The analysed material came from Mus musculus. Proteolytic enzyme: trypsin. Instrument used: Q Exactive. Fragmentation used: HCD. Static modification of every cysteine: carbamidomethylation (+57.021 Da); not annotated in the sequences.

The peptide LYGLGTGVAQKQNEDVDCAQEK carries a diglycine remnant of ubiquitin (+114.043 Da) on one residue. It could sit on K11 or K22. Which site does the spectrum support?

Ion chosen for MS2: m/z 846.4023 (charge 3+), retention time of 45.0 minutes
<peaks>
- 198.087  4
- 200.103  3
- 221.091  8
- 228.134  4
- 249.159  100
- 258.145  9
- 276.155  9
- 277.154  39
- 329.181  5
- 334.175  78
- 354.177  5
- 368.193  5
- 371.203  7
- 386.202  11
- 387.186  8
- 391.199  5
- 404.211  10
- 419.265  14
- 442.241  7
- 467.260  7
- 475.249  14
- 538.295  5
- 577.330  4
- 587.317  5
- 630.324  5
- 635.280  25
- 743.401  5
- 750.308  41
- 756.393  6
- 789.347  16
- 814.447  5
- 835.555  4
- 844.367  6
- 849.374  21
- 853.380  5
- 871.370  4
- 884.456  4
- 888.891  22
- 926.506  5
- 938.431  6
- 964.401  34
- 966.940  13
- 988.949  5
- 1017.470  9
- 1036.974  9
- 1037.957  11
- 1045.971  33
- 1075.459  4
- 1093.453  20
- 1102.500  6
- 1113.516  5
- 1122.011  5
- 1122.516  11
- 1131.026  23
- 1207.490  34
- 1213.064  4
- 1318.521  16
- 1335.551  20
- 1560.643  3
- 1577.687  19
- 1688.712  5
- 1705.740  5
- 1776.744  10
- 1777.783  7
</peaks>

The modified residue is K11: LYGLGTGVAQK(+114.04)QNEDVDCAQEK. Take y5 at 635.280, y6 at 750.308 and y8 at 964.401: this evidence fits K11 and not K22.

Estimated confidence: 99%
Peaks accounted for: y2 (276.155), y3 (404.211), y4 (475.249), y5 (635.280), y6 (750.308), y7 (849.374), y8 (964.401), y9 (1093.453), y10 (1207.490), y11 (1335.551), y12 (1577.687), y12²⁺ (789.347), y13 (1705.740), y13²⁺ (853.380), y14²⁺ (888.891), y15²⁺ (938.431), y16²⁺ (966.940), y17²⁺ (1017.470), y18²⁺ (1045.971), y20²⁺ (1131.026), b2 (277.154), b3 (334.175), y2-H2O (258.145), y3-H2O (386.202), y3-NH3 (387.186), y11-NH3 (1318.521), y12-NH3 (1560.643), y13-NH3 (1688.712), y13-H2O²⁺ (844.367), y18-H2O²⁺ (1036.974), y20-H2O²⁺ (1122.011), b6-H2O (587.317), b8-H2O (743.401), b9-H2O (814.447), b20-H2O²⁺ (1122.516), a2 (249.159), internal-AQ (200.103), internal-YG (221.091), internal-GLG (228.134), internal-GLGT (329.181), internal-QK(+114.04) (371.203), internal-YGLG (391.199), internal-AQK(+114.04) (442.241)